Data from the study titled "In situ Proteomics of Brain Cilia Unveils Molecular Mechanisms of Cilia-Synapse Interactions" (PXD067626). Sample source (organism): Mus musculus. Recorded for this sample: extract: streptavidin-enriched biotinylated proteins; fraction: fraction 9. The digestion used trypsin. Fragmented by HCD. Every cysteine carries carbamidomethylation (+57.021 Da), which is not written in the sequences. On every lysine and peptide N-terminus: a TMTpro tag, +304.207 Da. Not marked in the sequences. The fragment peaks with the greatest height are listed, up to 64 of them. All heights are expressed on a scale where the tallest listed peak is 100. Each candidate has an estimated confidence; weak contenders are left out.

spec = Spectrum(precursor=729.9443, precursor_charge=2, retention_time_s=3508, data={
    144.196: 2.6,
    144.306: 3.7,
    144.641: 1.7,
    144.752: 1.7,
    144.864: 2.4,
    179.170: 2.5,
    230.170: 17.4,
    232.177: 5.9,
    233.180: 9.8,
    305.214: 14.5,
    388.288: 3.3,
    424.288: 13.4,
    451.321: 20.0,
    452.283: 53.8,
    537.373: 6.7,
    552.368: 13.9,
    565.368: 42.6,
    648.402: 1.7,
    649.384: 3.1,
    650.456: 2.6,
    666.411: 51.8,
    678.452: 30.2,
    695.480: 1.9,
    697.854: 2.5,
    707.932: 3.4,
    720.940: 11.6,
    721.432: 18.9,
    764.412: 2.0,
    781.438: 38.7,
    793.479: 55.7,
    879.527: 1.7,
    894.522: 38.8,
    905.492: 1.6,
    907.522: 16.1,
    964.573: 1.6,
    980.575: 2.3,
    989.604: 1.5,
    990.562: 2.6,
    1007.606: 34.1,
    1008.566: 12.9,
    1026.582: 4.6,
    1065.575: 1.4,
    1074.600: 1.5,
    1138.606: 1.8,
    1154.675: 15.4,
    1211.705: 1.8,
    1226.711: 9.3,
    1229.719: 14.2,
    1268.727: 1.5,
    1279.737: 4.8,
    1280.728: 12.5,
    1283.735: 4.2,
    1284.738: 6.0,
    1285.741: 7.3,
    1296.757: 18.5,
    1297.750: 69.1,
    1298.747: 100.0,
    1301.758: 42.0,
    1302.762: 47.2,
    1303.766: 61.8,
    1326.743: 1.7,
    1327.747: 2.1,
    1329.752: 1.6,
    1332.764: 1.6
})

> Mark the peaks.
305.21 whole tag, 424.29 a1, 451.32 y1, 452.28 b1, 537.37 a2, 552.37 y2, 565.37 b2, 648.40 y3-H2O, 649.38 y3-NH3, 650.46 a3, 666.41 y3, 678.45 b3, 720.94 precursor-H2O 2+, 721.43 precursor-NH3 2+, 764.41 y4-NH3, 781.44 y4, 793.48 b4, 879.53 a5, 894.52 y5, 907.52 b5, 980.58 a6, 989.60 y6-H2O, 990.56 b6-H2O, 1007.61 y6, 1008.57 b6

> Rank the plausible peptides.
#1 FIIDNTK (confidence 0.99)

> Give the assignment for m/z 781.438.
The ion observed at m/z 781.438 is y4. It represents the last 4 residues (DNTK), charge 1+.

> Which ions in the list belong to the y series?
y1, y2, y3, y4, y5 and y6.

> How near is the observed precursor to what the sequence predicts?
From the calculated m/z, 729.9442, an error of +0.1 ppm follows.